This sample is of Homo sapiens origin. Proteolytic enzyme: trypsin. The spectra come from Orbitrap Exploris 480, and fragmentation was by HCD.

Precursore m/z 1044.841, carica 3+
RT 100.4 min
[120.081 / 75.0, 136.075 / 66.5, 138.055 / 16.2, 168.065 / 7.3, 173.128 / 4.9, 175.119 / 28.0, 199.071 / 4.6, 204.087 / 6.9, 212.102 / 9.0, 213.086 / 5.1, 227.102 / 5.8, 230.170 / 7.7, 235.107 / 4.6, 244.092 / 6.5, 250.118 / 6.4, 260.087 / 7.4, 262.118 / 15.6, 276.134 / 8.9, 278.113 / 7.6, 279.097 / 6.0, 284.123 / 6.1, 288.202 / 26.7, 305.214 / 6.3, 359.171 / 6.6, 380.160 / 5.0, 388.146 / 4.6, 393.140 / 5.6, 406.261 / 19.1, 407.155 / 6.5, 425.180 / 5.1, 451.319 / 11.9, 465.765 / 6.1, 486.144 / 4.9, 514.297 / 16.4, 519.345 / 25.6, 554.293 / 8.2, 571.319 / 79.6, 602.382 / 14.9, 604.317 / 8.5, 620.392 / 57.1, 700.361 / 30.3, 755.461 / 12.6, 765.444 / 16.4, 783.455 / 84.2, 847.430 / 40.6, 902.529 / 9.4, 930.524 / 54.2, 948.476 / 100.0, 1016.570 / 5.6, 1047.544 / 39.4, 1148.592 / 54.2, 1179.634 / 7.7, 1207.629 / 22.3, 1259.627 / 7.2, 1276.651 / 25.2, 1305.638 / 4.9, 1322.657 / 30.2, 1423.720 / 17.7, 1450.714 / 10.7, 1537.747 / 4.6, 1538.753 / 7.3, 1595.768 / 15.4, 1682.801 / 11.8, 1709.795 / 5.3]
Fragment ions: 120.081 = Imm-F | 136.075 = Imm-Y | 175.119 = y1 | 227.102 = internal PE | 244.092 = internal DQ | 250.118 = internal NY-CO | 260.087 = internal SGD | 262.118 = internal FN | 276.134 = internal FQ | 278.113 = internal NY | 279.097 = internal YD | 284.123 = internal EGP | 288.202 = y2 | 305.214 = cleaved tag | 388.146 = internal DQSG | 393.140 = internal NYD | 406.261 = b1 | 407.155 = internal YDQ | 425.180 = internal YFN | 514.297 = y4 | 519.345 = b2 | 554.293 = y5-NH3 | 571.319 = y5 | 602.382 = b3-H2O | 620.392 = b3 | 700.361 = y6 | 755.461 = a4 | 765.444 = b4-H2O | 783.455 = b4 | 847.430 = y7 | 902.529 = a5 | 930.524 = b5 | 948.476 = y8 | 1047.544 = y9 | 1148.592 = y10 | 1179.634 = a7 | 1207.629 = b7 | 1259.627 = y11-NH3 | 1276.651 = y11 | 1305.638 = b8-NH3 | 1322.657 = b8 | 1423.720 = y12 | 1450.714 = b9 | 1537.747 = b10 | 1538.753 = y13 | 1595.768 = y14 | 1682.801 = y15 | 1709.795 = b12
What it could be:
* [+304.2071]-TLTYFNYDQSGDFQTVTFEGPEIR (0.99)
Modified residues: a TMTpro tag on the N-terminus
Formula: C136[13C]7H207N31[15N]2O46
Calculated mass: 3131.5049 Da
Explained intensity: 91%
From protein: Collagen alpha-1(XIV) chain (COL14A1, Q05707)
Residues: 1327-1350
Species: Homo sapiens
Residues the ladder does not order: N6-Y7, P21-E22